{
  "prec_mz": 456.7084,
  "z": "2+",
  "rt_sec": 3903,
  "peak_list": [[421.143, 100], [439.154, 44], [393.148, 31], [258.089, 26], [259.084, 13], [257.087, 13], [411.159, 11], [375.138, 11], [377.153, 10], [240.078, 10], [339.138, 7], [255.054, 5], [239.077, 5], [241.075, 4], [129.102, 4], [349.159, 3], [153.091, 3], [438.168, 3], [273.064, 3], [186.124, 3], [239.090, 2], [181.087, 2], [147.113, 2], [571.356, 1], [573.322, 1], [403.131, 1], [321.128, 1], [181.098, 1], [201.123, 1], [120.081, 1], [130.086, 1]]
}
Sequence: none found

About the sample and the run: Material from Homo sapiens was analysed. Recorded for this sample: strain: MOLM-14; material: cells; genotype: NRAS G12C; extract: multiplexed kinase inhibitor bead enrichment. The protease used was trypsin. How were the spectra acquired? On Q Exactive HF, using HCD.